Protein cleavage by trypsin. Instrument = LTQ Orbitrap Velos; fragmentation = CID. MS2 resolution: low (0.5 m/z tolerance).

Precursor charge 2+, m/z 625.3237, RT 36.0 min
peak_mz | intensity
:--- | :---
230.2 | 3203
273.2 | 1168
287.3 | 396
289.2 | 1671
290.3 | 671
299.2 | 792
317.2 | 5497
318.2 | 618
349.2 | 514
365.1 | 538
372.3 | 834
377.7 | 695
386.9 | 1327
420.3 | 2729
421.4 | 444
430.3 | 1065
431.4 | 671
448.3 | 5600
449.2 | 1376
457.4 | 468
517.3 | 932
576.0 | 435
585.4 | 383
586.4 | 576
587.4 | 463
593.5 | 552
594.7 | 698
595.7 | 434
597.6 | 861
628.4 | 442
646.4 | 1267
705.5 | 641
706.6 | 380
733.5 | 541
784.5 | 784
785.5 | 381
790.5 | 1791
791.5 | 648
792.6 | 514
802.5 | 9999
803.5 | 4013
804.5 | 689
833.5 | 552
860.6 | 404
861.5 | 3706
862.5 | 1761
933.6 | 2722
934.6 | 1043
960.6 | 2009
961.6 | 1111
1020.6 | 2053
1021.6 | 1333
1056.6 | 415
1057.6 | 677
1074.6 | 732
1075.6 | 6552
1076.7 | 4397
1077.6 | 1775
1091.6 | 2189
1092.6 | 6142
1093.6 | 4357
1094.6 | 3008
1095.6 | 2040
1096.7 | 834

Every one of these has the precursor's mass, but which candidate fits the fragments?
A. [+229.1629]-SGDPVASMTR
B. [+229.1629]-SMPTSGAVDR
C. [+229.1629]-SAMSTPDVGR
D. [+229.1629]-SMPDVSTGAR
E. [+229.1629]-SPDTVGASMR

[+229.1629]-SMPTSGAVDR, listed as B. Ion matches (b and y): 4 for A, 13 for B, 6 for C, 6 for D and 3 for E.

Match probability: 99%
Ions assigned: y2-NH3+ (273.2), a1+ (289.2), b1+ (317.2), y3-NH3+ (372.3), a2+ (420.3), b2-H2O+ (430.3), b2+ (448.3), b2+ M+1 (449.2), y5+ or a3+ (517.3), y6-H2O+ (586.4), b4-H2O+ (628.4), b4+ (646.4), b5+ (733.5), y8-H2O+ (784.5), b6+ (790.5), b6+ M+1 (791.5), y8+ (802.5), y8+ M+1 (803.5), a7+ (833.5), b7+ (861.5), b7+ M+1 (862.5), y9+ (933.6), y9+ M+1 (934.6), b8+ (960.6), b8+ M+1 (961.6), b9-H2O+ (1057.6), b9+ (1075.6), b9+ M+1 (1076.7)